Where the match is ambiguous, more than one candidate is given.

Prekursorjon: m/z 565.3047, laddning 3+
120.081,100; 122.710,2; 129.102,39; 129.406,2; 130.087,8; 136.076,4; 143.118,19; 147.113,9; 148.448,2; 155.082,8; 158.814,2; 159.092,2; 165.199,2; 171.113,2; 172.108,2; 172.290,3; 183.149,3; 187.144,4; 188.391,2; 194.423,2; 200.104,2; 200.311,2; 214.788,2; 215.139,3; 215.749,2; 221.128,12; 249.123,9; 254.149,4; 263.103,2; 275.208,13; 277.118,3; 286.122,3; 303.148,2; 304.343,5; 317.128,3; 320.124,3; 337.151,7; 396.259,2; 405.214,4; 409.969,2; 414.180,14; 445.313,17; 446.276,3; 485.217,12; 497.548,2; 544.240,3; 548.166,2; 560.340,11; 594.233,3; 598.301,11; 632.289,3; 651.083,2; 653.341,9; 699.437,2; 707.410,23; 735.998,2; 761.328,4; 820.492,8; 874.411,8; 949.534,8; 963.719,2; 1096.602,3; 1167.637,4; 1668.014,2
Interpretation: LPGMQAFEIFDGIKK
Confidence in the match: 99%
Lower-ranked matches: none found
Mods: none | Formula: C79H124N18O21S | Calculated monoisotopic mass: 1692.8909 Da | Precursor error: +0.8 ppm | Backbone bonds with an ion: 9 of 14 | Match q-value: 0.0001 | Observed mass: 1692.892 Da
Matched peaks: 120.081 -> imm(F); 129.102 -> y1-H2O; 130.087 -> y1-NH3; 143.118 -> int GI-CO; 147.113 -> y1; 155.082 -> int PG; 171.113 -> int GI; 172.108 -> int QA-CO; 183.149 -> a2; 200.104 -> int QA; 249.123 -> int FE-CO; 263.103 -> int FD; 275.208 -> y2; 277.118 -> int FE; 286.122 -> int PGM; 317.128 -> int GMQ; 320.124 -> int FDG; 414.180 -> int PGMQ; 445.313 -> y4; 485.217 -> int PGMQA; 560.340 -> y5; 598.301 -> b6; 632.289 -> int PGMQAF; 707.410 -> y6; 820.492 -> y7; 874.411 -> b8; 949.534 -> y8; 1096.602 -> y9; 1167.637 -> y10

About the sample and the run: The digest was prepared with trypsin. MS/MS acquired on Q Exactive.